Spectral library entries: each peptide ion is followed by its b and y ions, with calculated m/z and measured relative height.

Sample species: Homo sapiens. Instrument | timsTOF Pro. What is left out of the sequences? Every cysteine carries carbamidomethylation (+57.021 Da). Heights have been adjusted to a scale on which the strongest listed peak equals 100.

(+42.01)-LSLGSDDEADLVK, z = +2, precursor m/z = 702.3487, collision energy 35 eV
[615.30:100.0] [b(6)] [730.33:95.3] [b(7)] [674.37:89.2] [y(6)] [859.37:66.2] [b(8)]
[1161.56:52.1] [y(11)] [545.33:33.1] [y(5)] [1257.58:33.1] [b(12)]

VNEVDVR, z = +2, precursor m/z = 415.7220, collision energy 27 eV
[731.37:100.0] [y(6)] [488.28:65.5] [y(4)] [389.21:39.7] [y(3)] [617.33:34.4] [y(5)]
[274.19:27.7] [y(2)] [557.26:22.1] [b(5)]

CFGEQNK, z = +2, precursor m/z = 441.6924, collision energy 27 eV
[308.11:100.0] [b(2)] [389.21:51.0] [y(3)] [518.26:50.0] [y(4)] [722.35:43.3] [y(6)]
[365.13:35.1] [b(3)] [575.28:19.1] [y(5)]

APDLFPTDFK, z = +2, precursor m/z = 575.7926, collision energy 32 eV
[397.21:100.0] [b(4)] [754.38:100.0] [y(6)] [294.18:79.8] [y(2)] [1079.54:79.8] [y(9)]
[982.49:76.0] [y(8)] [607.31:55.8] [y(5)] [544.28:49.0] [b(5)] [867.46:43.3] [y(7)]
[510.26:40.4] [y(4)]

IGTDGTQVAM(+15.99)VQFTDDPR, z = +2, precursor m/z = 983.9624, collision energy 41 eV
[272.16:100.0] [b(3)] [387.20:71.2] [y(3)] [977.47:59.2] [y(8)] [1195.54:58.6] [y(10)]
[878.40:49.7] [y(7)] [272.17:42.9] [y(2)] [750.34:40.3] [y(6)] [444.21:39.8] [b(5)]
[990.46:36.1] [b(10)] [545.26:35.6] [b(6)] [772.38:33.5] [b(8)] [1124.50:33.5] [y(9)]
[843.42:32.5] [b(9)] [603.27:31.4] [y(5)] [502.23:30.9] [y(4)] [1695.76:16.7] [y(15)]
[1364.65:12.0] [b(13)] [1294.61:6.3] [y(11)] [1089.52:4.7] [b(11)] [1217.58:4.7] [b(12)]

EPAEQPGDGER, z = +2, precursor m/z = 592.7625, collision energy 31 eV
[630.28:100.0] [y(6)] [533.23:36.8] [y(5)] [758.34:25.4] [y(7)] [958.42:24.2] [y(9)]
[887.39:20.6] [y(8)] [361.18:15.1] [y(3)] [555.24:13.9] [b(5)] [298.14:9.7] [b(3)]
[427.18:5.3] [b(4)]

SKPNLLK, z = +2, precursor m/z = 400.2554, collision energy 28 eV
[373.28:100.0] [y(3)] [712.47:80.7] [y(6)] [540.31:75.6] [b(5)] [260.20:71.4] [y(2)]
[487.32:42.8] [y(4)] [584.38:42.8] [y(5)]

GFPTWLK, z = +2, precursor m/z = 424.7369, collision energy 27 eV
[644.38:100.0] [y(5)] [446.28:66.7] [y(3)] [260.20:46.6] [y(2)] [547.32:33.9] [y(4)]
[302.15:29.9] [b(3)]

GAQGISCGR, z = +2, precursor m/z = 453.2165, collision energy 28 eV
[592.29:100.0] [y(5)] [232.14:82.3] [y(2)] [649.31:77.4] [y(6)] [674.29:72.6] [b(7)]
[777.37:69.3] [y(7)] [479.20:56.4] [y(4)]

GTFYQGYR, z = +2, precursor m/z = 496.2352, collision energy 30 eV
[523.26:100.0] [y(4)] [686.33:80.8] [y(5)] [395.20:73.8] [y(3)] [338.18:56.2] [y(2)]
[833.39:49.2] [y(6)] [469.21:39.2] [b(4)]

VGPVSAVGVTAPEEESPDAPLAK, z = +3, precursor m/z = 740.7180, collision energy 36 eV
[641.81:100.0] [y(12)²⁺] [1454.70:91.0] [y(14)] [667.38:76.7] [b(8)] [711.40:76.7] [y(7)]
[1164.63:66.2] [b(13)] [867.49:61.7] [b(10)] [499.32:60.9] [y(5)] [614.35:45.9] [y(6)]
[428.29:42.8] [y(4)] [927.48:42.8] [y(9)] [766.45:39.8] [b(9)] [610.36:35.3] [b(7)]
[798.44:33.8] [y(8)] [1282.62:27.1] [y(12)]

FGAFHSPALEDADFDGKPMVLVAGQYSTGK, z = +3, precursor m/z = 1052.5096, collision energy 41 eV
[1255.12:100.0] [y(24)²⁺] [1208.59:84.4] [b(23)²⁺] [1382.66:77.9] [b(26)²⁺] [928.47:73.8] [b(9)]
[1237.10:72.1] [b(24)²⁺] [1350.71:70.5] [y(13)] [1172.54:63.1] [b(11)] [910.46:61.5] [y(9)]
[811.39:56.5] [y(8)] [1023.55:53.3] [y(10)] [1057.51:52.4] [b(10)] [560.26:50.8] [b(5)]
[647.29:50.0] [b(6)] [1298.63:27.9] [y(25)²⁺] [1050.01:27.1] [y(20)²⁺]

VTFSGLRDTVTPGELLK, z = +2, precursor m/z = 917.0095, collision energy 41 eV
[856.51:100.0] [y(8)] [757.45:94.3] [y(7)] [435.22:79.8] [b(4)] [559.34:77.4] [y(5)]
[1072.59:70.9] [y(10)] [656.40:57.3] [y(6)] [957.56:56.4] [y(9)] [605.33:38.7] [b(6)]

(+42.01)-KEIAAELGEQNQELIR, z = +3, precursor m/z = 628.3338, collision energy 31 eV
[735.88:100.0] [y(13)²⁺] [792.42:63.0] [y(14)²⁺] [856.94:57.2] [y(15)²⁺] [798.40:31.9] [b(14)²⁺]
[741.86:29.2] [b(13)²⁺] [854.46:27.1] [b(8)] [300.16:26.6] [b(2)] [664.84:21.5] [y(11)²⁺]
[413.24:18.9] [b(3)]